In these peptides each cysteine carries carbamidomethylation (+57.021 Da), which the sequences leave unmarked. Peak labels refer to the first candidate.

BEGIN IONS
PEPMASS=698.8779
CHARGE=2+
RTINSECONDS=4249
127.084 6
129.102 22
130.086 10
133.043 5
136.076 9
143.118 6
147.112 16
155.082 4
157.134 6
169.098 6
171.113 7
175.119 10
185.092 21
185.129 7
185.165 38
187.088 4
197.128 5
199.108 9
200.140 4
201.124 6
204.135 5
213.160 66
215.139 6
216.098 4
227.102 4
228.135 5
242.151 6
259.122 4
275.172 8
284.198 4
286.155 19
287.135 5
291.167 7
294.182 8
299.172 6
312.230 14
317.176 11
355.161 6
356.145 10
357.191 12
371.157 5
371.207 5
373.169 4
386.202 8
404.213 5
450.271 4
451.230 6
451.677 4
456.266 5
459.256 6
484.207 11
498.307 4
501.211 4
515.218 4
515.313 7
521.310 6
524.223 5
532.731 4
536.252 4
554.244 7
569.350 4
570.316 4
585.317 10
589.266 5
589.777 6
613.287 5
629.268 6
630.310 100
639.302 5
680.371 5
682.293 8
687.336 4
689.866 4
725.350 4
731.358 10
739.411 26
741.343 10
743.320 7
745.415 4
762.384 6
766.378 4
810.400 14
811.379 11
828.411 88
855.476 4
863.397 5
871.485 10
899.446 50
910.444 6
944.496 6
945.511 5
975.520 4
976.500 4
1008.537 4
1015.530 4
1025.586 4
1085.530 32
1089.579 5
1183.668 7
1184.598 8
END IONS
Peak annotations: y1 +K at 147.112, y2 +Q at 275.172, y3 +E at 404.213, y5 +PE at 630.310, y6 +T at 731.358, y7 +P at 828.411, y8 +A at 899.446, y9 +W at 1085.530, y10 +V at 1184.598, b2 +IV at 213.160, b3 +V at 312.230, b4 +W at 498.307, b5 +A at 569.350, y1-H2O at 129.102, y1-NH3 at 130.086, y3-H2O at 386.202, y5-NH3 at 613.287, y7-H2O at 810.400, y7-NH3 at 811.379, b9-H2O at 975.520, a2 at 185.165, parent-H2O++ at 689.866, int. AP at 169.098, int. PT-CO at 171.113, int. PT at 199.108, int. PE at 227.102, int. VW at 286.155, int. PEE at 356.145, int. VWA at 357.191, int. PEEQ at 484.207, int. PTPEE at 554.244
Match: IVVWAPTPEEQK
Estimated confidence: 99%
PTMs: none
Elemental formula: C65H101N15O19
Calculated mass: 1395.7398 Da
Mass error: +1.0 ppm
Share of listed intensity explained: 59%
Bond coverage: 9 of 11
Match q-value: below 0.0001
Precursor neutral mass: 1395.741 Da
Order not shown by the fragments: I1-V2, P8-E9

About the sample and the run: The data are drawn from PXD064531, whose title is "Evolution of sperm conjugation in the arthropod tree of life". Spermatostyles microdissected from seminal vesicles, sperm removed, solubilised in Laemmli buffer, separated by SDS-PAGE into 4 slices, in-gel trypsin digestion; nanoLC C18 90 min gradient on Orbitrap Fusion Lumos, data-dependent top-20 CID MS/MS. Conditions of this sample: organism: Cuerna striata; material: spermatostyles (pooled from several males); extract: SDS-PAGE gel slice, in-gel tryptic digest; fraction: gel slice 3. Protease used: trypsin. The mass spectrometer was Orbitrap Fusion Lumos.